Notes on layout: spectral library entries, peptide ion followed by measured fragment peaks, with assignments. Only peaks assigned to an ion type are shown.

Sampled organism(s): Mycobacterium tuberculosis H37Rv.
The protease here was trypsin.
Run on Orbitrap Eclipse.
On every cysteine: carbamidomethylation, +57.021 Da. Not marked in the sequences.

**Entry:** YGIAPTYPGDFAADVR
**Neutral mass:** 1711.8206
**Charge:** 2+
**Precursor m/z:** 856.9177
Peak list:
(1379.66;9) y13
(1308.62;71) y12
(1291.60;3) y12-NH3
(1211.57;13) y11
(1110.52;17) y10
(947.46;100) y9
(850.41;7) y8
(748.36;4) b7-H2O
(690.83;4) y13^2+ isotope
(690.34;3) y13^2+
(678.35;16) y6
(655.32;17) y12^2+ isotope
(654.81;12) y12^2+
(555.76;7) y10^2+
(531.29;4) y5
(474.23;9) y9^2+
(405.21;11) b4
(377.22;6) a4
(362.17;7) int PTY
(344.16;13) int PTY-H2O
(334.18;38) b3
(316.17;2) b3-H2O
(274.19;54) y2
(270.14;3) int APT
(252.13;3) int APT-H2O
(242.15;7) int GIA
(221.09;17) b2
(199.11;8) int PT
(181.10;7) int PT-H2O
(175.12;8) y1
(171.11;7) int GI
(143.12;3) int GI-CO
(136.07;11) Y immonium
(120.08;2) F immonium
Reliability: secure

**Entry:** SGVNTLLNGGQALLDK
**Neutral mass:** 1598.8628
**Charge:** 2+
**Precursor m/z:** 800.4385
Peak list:
(1356.75;11) y13
(1242.69;20) y12
(1141.66;28) y11
(1028.57;100) y10
(1011.53;12) y10-NH3
(915.49;66) y9
(791.93;14) prec-NH3^2+
(744.42;13) y7
(669.87;14) y13-H2O^2+
(668.37;14) b7-NH3
(667.38;19) b7-H2O
(559.35;16) y5
(554.29;28) b6-H2O
(488.31;12) y4
(459.21;21) b5
(441.20;49) b5-H2O
(375.23;26) y3
(262.14;21) y2
(244.13;12) b3
(226.12;13) b3-H2O
(147.11;11) y1
(129.10;17) y1-H2O
Reliability: secure

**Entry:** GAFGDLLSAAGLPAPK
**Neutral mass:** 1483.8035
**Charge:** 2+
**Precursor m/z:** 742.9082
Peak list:
(1209.69;16) y13
(1152.66;6) y12
(1037.64;14) y11
(924.55;49) y10
(811.47;78) y9
(724.43;29) y8
(653.40;21) y7
(582.36;18) y6
(448.18;8) b5
(430.18;9) b5-H2O
(412.26;60) y4
(320.12;23) int FGD
(286.14;6) int GDL
(276.13;8) b3
(244.17;36) y2
(129.10;9) y1-H2O
(129.07;8) b2
(120.08;100) F immonium
Reliability: secure